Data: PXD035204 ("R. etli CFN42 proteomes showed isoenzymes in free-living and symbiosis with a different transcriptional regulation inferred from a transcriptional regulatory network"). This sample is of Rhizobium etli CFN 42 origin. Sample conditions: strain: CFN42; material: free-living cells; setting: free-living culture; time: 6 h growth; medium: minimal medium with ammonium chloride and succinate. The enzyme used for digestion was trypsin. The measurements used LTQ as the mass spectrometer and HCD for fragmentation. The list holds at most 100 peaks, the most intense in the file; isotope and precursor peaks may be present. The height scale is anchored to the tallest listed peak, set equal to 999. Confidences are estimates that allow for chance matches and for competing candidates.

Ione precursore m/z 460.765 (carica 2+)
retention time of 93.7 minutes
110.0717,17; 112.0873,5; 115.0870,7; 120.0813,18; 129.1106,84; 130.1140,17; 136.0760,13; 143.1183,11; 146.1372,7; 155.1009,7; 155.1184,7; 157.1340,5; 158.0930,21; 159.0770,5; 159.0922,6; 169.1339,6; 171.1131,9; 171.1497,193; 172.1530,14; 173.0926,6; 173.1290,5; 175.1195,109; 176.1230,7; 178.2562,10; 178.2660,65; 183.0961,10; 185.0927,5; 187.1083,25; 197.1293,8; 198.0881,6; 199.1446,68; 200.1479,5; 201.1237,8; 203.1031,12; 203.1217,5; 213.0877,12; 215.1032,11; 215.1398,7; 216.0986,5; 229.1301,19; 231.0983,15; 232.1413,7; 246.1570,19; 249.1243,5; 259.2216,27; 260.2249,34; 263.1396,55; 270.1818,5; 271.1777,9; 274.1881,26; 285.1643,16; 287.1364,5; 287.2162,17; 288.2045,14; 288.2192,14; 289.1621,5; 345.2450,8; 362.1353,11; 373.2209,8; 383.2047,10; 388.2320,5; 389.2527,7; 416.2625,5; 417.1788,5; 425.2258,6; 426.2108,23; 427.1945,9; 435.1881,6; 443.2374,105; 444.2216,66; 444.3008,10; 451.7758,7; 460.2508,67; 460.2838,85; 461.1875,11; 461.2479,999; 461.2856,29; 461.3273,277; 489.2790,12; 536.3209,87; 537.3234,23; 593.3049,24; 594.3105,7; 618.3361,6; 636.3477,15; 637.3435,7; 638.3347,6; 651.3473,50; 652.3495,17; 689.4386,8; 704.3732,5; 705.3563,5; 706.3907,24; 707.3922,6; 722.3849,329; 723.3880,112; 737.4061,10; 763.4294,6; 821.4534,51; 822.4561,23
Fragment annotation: 175.1195 -> y1+ +R | 288.2045 -> y2+ +L | 389.2527 -> y3+ +T | 536.3209 -> y4+ +F | 651.3473 -> y5+ +D | 722.3849 -> y6+ +A | 821.4534 -> y7+ +V | 199.1446 -> b2+ +VV | 270.1818 -> b3+ +A | 158.0930 -> y1-NH3+ | 271.1777 -> y2-NH3+ | 704.3732 -> y6-H2O+ | 705.3563 -> y6-NH3+ | 171.1497 -> a2+ | 143.1183 -> VA-CO internal | 171.1131 -> VA internal | 197.1293 -> TL-H2O internal | 215.1398 -> TL internal | 249.1243 -> FT internal | 435.1881 -> ADFT internal | 112.0873 -> immonium R-NH3 | 120.0813 -> immonium F | 172.1530 -> a2+ 13C | 176.1230 -> y1+ 13C | 200.1479 -> b2+ 13C | 537.3234 -> y4+ 13C | 652.3495 -> y5+ 13C | 723.3880 -> y6+ 13C | 822.4561 -> y7+ 13C
Peptide: VVADFTLR
Posterior probability: 0.99
Also possible: none close
Explained intensity: 33%; Cleavages seen: 7 of 7; Protein's organism: Rhizobium etli; Measured neutral mass: 919.515 Da; Stretches of unproven order: none